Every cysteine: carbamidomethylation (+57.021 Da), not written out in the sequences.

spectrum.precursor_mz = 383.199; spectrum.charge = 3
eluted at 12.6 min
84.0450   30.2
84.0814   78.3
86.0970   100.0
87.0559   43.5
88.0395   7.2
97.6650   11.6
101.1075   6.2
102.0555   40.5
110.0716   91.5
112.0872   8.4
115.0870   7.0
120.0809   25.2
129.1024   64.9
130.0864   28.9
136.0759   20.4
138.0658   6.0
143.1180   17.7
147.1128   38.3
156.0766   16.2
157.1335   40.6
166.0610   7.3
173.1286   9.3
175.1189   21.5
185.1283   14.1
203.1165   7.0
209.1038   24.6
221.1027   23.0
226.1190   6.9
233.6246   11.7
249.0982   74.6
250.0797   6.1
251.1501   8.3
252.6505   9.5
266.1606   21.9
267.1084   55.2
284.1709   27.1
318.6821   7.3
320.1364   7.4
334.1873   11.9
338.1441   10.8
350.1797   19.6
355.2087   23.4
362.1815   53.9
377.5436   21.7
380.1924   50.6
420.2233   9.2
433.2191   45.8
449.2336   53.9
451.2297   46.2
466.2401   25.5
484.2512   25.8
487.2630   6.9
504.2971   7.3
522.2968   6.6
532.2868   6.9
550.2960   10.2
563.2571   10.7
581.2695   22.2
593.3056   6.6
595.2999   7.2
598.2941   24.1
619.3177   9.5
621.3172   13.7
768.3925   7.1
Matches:
  EHIAVNEAHK [very high, 99%]
Calculated monoisotopic mass: 1146.5782 Da | Bond coverage: 8 of 9 | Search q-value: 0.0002
Peaks accounted for:
* 147.1128 = y1+
* 284.1709 = y2+
* 355.2087 = y3+
* 484.2512 = y4+
* 598.2941 = y5+
* 768.3925 = y7+
* 267.1084 = b2+
* 380.1924 = b3+
* 451.2297 = b4+
* 226.1190 = b4++
* 550.2960 = b5+
* 129.1024 = y1-H2O+
* 130.0864 = y1-NH3+
* 266.1606 = y2-H2O+
* 466.2401 = y4-H2O+
* 233.6246 = y4-H2O++
* 581.2695 = y5-NH3+
* 249.0982 = b2-H2O+
* 362.1815 = b3-H2O+
* 433.2191 = b4-H2O+
* 532.2868 = b5-H2O+
* 102.0555 = a1+
* 157.1335 = int(IA-CO)
* 185.1283 = int(IA)
* 209.1038 = int(AH)
* 251.1501 = int(HI)
* 320.1364 = int(EAH-H2O)
* 338.1441 = int(EAH)
* 84.0450 = immonium E-H2O
* 84.0814 = immonium K-NH3
* 86.0970 = immonium L/I
* 87.0559 = immonium N
* 101.1075 = immonium K
* 110.0716 = immonium H

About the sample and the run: Recorded for this sample: organism: Homo sapiens; material: dental calculus (archaeological). For digestion, trypsin was used. Data were collected with HCD fragmentation on Q Exactive Plus.